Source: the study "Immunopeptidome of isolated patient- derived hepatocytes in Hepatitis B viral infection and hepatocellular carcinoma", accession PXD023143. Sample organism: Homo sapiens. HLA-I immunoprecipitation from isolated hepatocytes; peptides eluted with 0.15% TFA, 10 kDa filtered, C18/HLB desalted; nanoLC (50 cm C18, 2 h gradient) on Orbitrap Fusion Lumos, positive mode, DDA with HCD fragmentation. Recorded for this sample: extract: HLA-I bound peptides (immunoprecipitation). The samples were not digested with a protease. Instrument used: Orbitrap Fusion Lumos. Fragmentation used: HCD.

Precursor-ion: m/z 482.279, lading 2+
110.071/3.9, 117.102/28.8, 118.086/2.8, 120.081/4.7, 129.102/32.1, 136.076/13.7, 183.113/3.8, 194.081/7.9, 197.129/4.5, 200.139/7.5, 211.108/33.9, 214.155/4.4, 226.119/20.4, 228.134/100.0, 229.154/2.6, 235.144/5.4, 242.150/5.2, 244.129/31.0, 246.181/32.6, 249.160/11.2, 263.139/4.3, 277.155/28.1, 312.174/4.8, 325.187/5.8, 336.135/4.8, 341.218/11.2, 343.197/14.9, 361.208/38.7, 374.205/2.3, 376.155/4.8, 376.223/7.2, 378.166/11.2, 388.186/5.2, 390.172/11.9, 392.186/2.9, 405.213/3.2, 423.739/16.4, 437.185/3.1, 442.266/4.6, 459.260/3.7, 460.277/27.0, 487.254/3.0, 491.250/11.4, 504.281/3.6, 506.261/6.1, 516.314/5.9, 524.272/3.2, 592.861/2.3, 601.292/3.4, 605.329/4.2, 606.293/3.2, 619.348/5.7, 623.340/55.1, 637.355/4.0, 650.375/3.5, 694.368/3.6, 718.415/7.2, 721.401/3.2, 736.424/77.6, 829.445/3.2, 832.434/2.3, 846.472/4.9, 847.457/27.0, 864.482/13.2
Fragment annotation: y(1) (118.086), immonium Y (136.076), a(2) (200.139), b(2)-NH3 (211.108), internal QI-CO (214.155), b(2) (228.134), y(2)-NH3 (229.154), internal YV-CO (235.144), internal QI (242.150), internal DK (244.129), y(2) (246.181), internal IY-CO (249.160), internal YV (263.139), internal IY (277.155), y(5)²⁺ (312.174), b(3) (341.218), y(3)-H2O (343.197), y(3) (361.208), internal IYV (376.223), internal YVD (378.166), internal QIY (405.213), b(7)²⁺ (423.739), y(4)-H2O (442.266), y(4) (460.277), b(4)-NH3 (487.254), internal IYVD (491.250), b(4) (504.281), internal YVDK (506.261), y(5)-H2O (605.329), y(5) (623.340), y(6)-H2O (718.415), y(6) (736.424), b(7)-NH3 (829.445), b(7) (846.472), y(7)-NH3 (847.457), y(7) (864.482)
Matches: {"VQIYVDKV": "near certain"}
Explained intensity: 77%; Bond coverage: 7 of 7; Source protein: Interferon-induced protein with tetratricopeptide repeats 2 (IFIT2, P09913); Location: 113-120; Organism: Homo sapiens